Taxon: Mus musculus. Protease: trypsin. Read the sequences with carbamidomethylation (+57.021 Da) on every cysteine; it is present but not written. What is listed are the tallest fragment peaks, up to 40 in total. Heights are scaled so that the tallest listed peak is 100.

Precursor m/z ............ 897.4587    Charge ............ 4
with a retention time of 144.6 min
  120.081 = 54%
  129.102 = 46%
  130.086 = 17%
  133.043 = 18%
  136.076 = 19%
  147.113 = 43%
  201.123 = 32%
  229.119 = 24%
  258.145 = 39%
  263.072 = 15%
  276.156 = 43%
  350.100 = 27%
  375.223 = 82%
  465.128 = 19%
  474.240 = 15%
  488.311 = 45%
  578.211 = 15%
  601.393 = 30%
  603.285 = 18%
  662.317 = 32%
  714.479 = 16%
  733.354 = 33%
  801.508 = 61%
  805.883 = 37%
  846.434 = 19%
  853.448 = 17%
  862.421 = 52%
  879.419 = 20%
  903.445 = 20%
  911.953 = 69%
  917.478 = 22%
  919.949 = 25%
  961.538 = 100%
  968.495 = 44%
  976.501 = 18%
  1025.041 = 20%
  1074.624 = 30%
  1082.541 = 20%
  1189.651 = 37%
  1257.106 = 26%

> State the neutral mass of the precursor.
3585.806 Da, i.e. (m/z − 1.00728) × 4.

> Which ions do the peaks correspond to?
147.113 y1 +K | 276.156 y2 +E | 375.223 y3 +V | 488.311 y4 +I | 601.393 y5 +L | 714.479 y6 +L | 801.508 y7 +S | 961.538 y8 +C | 1074.624 y9 +L | 1189.651 y10 +D | 603.285 b5 | 805.883 b13++ | 862.421 b14++ +L | 911.953 b15++ +V | 968.495 b16++ +L | 1025.041 b17++ +L | 1082.541 b18++ +D | 1257.106 b21++ +SM[+15.9949]D | 129.102 y1-H2O | 130.086 y1-NH3 | 258.145 y2-H2O | 903.445 b15-NH3++ | 201.123 SL internal | 229.119 DI internal | 263.072 M[+15.9949]D internal | 350.100 DSM[+15.9949] internal | 465.128 DSM[+15.9949]D internal | 474.240 LCSL internal | 120.081 Imm-F | 133.043 Imm-C(cam)

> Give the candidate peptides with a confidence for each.
KDIMDFLKNENFDLVLLDSM[+15.9949]DLCSLLIVEK (99%)

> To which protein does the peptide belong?
UDP-glucuronosyltransferase 3A2 (Ugt3a2, Q8JZZ0), residues 127 to 156; number of other genes with the same peptide: 1.

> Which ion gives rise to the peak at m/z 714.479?
That peak, m/z 714.479, is y6: the last 6 residues (LLIVEK), charge 1+.